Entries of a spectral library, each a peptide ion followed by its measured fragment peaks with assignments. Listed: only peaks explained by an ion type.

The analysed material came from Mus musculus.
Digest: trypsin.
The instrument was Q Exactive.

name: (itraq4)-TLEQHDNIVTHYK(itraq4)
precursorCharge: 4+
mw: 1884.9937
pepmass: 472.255
mz: [110.07,136.08,145.11,218.16,221.10,230.08,239.11,246.16,253.09,258.11,291.21,296.17,343.16,346.70,359.24,377.20,434.72,454.28,460.29,482.73,483.23,488.28,491.74,548.28,591.34,616.34,692.39,791.46]
int: [100,17,17,5,5,17,6,13,6,10,60,21,5,6,13,7,35,96,5,5,13,26,73,17,19,23,18,7]
annotation: ["imm H","imm Y","cleaved tag","a1","TH-H2O internal","DN internal","TH internal","b1","HD internal","EQ internal","y1","y3^2","DNI internal","y4^2","b2","b5^2","b6^2","y2","a3","b7-H2O^2","b7-NH3^2","b3","b7^2","b8^2","y3","b4","y4","y5"]
ID confidence: secure

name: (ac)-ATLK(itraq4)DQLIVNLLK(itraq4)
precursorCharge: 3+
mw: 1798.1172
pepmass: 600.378
mz: [101.07,145.11,291.21,404.30,413.23,478.78,516.29,517.38,631.43,715.41,730.49,843.47,928.56,956.55,1069.64]
int: [8,24,100,37,6,7,8,12,17,11,15,35,11,33,8]
annotation: ["imm Q","cleaved tag","y1","y2","b6-H2O^2","b7^2","K(itraq4)DQ internal","y3","y4","b5","y5","b6","a7","b7","b8"]
ID confidence: secure